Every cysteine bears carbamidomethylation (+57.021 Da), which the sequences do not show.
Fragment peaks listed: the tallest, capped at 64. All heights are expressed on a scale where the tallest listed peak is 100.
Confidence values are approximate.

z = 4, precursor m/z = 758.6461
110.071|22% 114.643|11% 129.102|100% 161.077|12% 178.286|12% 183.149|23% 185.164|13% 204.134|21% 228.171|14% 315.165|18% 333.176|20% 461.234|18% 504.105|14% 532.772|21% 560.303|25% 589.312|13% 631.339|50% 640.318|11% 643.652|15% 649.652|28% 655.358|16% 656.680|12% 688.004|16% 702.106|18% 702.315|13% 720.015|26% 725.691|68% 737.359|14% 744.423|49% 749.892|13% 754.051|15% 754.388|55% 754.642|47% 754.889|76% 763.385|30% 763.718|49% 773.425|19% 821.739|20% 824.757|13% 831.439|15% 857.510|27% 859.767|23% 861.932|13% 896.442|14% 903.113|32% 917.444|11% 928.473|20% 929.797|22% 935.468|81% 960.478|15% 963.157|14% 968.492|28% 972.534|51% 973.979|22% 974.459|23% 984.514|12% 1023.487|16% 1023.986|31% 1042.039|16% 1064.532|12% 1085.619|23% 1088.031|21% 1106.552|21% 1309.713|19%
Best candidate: KVVEINHEDLGHDHVSHLDILAVQEGK [0.99]
Calculated mass: 3030.5523 Da
Precursor error: +1.0 ppm
Bonds covered: 18 of 26
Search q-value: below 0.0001
From protein: Zinc transporter ZIP10 (SLC39A10, Q9ULF5)
Organism: Homo sapiens
Order taken from the database: V3-I5, N6-H7, G11-D13, H14-V15, S16-H17, G26-K27
Peak assignments:
* 110.071 = immonium H
* 129.102 = y1-H2O
* 204.134 = y2
* 228.171 = b2
* 315.165 = y3-H2O
* 333.176 = y3
* 461.234 = y4
* 532.772 = b9 2+
* 560.303 = y5
* 589.312 = b10 2+
* 631.339 = y6
* 649.652 = b17 3+
* 655.358 = y12 2+
* 656.680 = y18 3+
* 725.691 = b19 3+
* 744.423 = y7
* 754.388 = precursor-NH3 4+
* 754.642 = precursor-NH3 4+ M+1
* 754.889 = precursor-NH3 4+ M+2
* 763.385 = b20 3+
* 763.718 = b20 3+ M+1
* 773.425 = y14 2+
* 821.739 = y22 3+
* 824.757 = b22 3+
* 857.510 = y8
* 861.932 = b15 2+
* 896.442 = b16-H2O 2+
* 935.468 = y25 3+
* 968.492 = y26 3+
* 972.534 = y9
* 973.979 = b17 2+
* 984.514 = y18 2+
* 1042.039 = y19 2+
* 1064.532 = b9
* 1085.619 = y10
* 1088.031 = b19 2+
* 1106.552 = y20 2+
* 1309.713 = y12

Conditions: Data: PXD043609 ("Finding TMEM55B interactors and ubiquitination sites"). Sample: Homo sapiens. Conditions of this sample: strain: U2OS; material: cells; genotype: overexpression of TMEM55B-GFP; extract: GFP immunoprecipitation, gel bands. The peptides result from digestion with trypsin. MS/MS on Orbitrap Fusion Lumos, fragmentation by HCD.